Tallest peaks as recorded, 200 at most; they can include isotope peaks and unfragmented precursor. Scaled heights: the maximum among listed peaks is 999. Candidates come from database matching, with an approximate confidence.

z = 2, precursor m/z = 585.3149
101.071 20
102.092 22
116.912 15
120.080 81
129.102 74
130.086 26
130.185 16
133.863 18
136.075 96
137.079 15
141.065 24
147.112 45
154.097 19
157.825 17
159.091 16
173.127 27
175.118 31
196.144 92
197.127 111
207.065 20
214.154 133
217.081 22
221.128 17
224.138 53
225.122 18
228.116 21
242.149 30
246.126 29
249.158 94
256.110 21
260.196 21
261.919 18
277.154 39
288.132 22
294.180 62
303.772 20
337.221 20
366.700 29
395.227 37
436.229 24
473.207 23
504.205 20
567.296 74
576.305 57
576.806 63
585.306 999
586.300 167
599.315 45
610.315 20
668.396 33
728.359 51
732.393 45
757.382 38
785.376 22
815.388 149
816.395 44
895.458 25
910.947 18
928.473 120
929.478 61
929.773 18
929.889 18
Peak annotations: 815.388 y7, 214.154 a2, 928.473 y8, 120.080 immonium F, 129.102 y1-H2O, 576.806 precursor-H2O++ M+1, 294.180 y2, 929.478 y8 M+1, 576.305 precursor-H2O++, 224.138 b2-H2O, 728.359 y6, 599.315 y5, 147.112 y1, 816.395 y7 M+1, 277.154 y2-NH3, 757.382 b7-H2O, 395.227 y3, 242.149 b2, 130.086 y1-NH3, 217.081 int. SE, 101.071 a1, 610.315 b6-H2O, 337.221 b3-H2O, 225.122 b2-NH3
Leading candidate: QLLSEGFTFK
Confidence in the match: confident
Modifications: none
Theoretical neutral mass: 1168.6128 Da
Precursor mass error: +2.1 ppm
Bond coverage: 7 of 9
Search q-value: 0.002
Neutral mass: 1168.615 Da

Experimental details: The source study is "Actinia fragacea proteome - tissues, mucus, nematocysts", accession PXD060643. The sample derives from Actinia fragacea. The sample was digested using trypsin. Instrument: Q Exactive HF.